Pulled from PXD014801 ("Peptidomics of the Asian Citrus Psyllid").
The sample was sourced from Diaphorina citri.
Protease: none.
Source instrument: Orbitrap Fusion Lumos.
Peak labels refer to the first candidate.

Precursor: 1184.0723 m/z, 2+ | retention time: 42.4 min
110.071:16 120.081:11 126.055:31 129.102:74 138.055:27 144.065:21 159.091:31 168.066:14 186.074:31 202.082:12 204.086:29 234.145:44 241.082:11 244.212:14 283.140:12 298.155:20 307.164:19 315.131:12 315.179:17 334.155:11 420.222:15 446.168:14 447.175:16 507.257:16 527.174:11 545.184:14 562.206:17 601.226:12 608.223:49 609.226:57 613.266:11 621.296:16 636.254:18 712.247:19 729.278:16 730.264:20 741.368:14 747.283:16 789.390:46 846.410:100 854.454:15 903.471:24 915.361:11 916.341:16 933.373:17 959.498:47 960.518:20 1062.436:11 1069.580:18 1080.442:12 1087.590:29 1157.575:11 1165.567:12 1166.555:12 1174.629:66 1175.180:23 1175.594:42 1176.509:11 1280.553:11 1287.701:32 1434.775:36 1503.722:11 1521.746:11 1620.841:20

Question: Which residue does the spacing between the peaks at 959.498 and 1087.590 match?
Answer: The residue matching the gap of 128.092 is lysine (K), residue mass 128.095.

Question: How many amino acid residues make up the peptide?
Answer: A total of 22 residues.

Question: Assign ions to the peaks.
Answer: 846.410 y(8); 1174.629 y(11); 959.498 y(9); 789.390 y(7); 234.145 y(2); 1434.775 y(13); 1287.701 y(12); 159.091 immonium W; 1087.590 y(10); 903.471 y(16)^2; 1620.841 y(14); 730.264 b(8)-NH3; 1069.580 y(10)-H2O; 562.206 b(6); 315.179 internal-WK; 933.373 b(9); 916.341 b(9)-NH3; 729.278 b(8)-H2O; 621.296 y(5); 447.175 b(5); 507.257 y(4); 747.283 b(8); 420.222 y(3); 545.184 b(6)-NH3; 1080.442 b(10); 315.131 b(4)-H2O; 601.226 b(7)-H2O; 283.140 internal-PAN; 202.082 internal-SN; 1280.553 b(12); 1503.722 b(14)-H2O; 120.081 immonium F; 915.361 b(9)-H2O; 1062.436 b(10)-H2O; 1521.746 b(14); 1157.575 y(11)-NH3; 1176.509 b(11)-NH3; 334.155 internal-WF

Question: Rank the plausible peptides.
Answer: SGTSNDGQWFLSKLGPANSWKS
Probability correct: 99%